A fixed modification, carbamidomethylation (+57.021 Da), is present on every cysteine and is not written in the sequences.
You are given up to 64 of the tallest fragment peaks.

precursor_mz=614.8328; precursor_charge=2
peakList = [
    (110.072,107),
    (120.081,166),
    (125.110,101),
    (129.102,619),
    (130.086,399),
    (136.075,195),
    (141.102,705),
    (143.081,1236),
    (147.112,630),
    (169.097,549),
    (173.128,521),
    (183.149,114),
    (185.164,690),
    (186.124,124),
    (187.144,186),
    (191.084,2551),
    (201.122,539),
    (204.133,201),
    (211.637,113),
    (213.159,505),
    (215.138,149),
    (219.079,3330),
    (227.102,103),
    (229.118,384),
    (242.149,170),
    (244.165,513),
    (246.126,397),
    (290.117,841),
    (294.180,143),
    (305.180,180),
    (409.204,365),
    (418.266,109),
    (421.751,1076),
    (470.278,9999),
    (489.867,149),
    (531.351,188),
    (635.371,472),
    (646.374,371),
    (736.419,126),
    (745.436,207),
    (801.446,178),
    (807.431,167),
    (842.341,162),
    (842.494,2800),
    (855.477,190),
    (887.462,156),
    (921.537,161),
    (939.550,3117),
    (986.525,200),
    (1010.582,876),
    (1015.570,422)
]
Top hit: SMAPPVDLLTGK 99%
Elemental formula: C54H93N13O17S
Theoretical neutral mass: 1227.6533 Da
Mass error: -1.8 ppm
Source protein: Hephaestin (HEPH, Q9BQS7)
Taxon: Homo sapiens
Neutral mass: 1227.651 Da
Labelled peaks:
470.28,y9^2
219.08,b2
939.55,y9
842.49,y8
191.08,a2
421.75,y8^2
1010.58,y10
290.12,b3
141.10,int AP-CO
147.11,y1
129.10,y1-H2O
169.10,int AP
201.12,int DL-CO
635.37,int PPVDLL
130.09,y1-NH3
229.12,int DL
646.37,y6
409.20,int PPVD
745.44,y7
204.13,y2
531.35,y5
187.14,int LT-CO
305.18,y3
921.54,y9-H2O
215.14,int LT
294.18,int PPV
186.12,y2-H2O
418.27,y4

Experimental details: organism=Homo sapiens. Sample conditions: material: colorectal tissue, microdissected cells (FFPE); clinical group: normal mucosa. The fragments were produced by HCD.